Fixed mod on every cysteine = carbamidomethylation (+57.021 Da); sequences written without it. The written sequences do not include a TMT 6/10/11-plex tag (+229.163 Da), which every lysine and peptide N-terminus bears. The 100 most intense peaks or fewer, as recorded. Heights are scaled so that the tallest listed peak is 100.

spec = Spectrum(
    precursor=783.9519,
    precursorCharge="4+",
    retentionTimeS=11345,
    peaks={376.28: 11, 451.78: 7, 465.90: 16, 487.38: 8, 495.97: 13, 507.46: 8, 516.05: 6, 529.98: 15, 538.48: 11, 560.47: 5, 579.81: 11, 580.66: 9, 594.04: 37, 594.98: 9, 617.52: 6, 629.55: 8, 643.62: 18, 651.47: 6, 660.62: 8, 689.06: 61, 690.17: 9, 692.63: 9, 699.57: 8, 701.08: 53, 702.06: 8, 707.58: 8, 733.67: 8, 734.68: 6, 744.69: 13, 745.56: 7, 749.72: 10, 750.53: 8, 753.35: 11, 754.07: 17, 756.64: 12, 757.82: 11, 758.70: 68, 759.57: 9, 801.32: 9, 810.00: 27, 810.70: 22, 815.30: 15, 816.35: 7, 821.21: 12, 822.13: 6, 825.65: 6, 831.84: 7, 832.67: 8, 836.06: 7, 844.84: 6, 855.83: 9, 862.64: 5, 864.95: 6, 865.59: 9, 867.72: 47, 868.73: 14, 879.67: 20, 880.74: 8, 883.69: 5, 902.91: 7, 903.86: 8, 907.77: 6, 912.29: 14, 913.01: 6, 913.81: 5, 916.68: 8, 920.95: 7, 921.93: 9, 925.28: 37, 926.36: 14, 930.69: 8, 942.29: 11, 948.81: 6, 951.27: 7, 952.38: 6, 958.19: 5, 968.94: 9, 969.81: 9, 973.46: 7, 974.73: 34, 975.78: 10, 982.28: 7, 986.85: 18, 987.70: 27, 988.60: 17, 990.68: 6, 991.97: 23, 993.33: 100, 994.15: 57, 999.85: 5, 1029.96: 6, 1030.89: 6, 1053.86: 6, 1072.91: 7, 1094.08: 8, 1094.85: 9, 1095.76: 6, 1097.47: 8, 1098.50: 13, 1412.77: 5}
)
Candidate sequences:
- VKLEQ[Deamidated]QVDDLEGSLEQEKK (35%)
- VKLEQQ[Deamidated]VDDLEGSLEQEKK (30%)
- VKLEQQVDDLEGSLEQEKK with an M+1 precursor (25%)
Neutral mass: 3131.778 Da
Ion assignments (top candidate): y1 at 376.28; y4(2+) at 495.97; y5(2+) at 560.47; y8(2+) at 689.06; y2 at 733.67; y9(2+) at 753.35; y10(2+) at 810.00; y3 at 862.64; y11(2+) at 867.72; b12(2+) at 907.77; y12(2+) at 925.28; b13(2+) at 951.27; y13(2+) at 974.73; y4 at 990.68

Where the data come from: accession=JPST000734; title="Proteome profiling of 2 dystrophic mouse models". The sample was sourced from Mus musculus. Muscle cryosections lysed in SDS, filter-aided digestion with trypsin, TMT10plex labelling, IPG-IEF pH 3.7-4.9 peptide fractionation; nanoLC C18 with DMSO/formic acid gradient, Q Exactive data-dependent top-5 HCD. Sample details: strain: C57BL/6 background; material: tibialis anterior muscle; health: mixed: healthy and Duchenne muscular dystrophy models; time: 16 weeks of age; multiplexed genotypes: wild type, mdx, mdx52 (3 mice each). The digesting enzyme was trypsin. Instrument: Q Exactive (fragmentation by CID). MS2 resolution: low (0.5 m/z tolerance).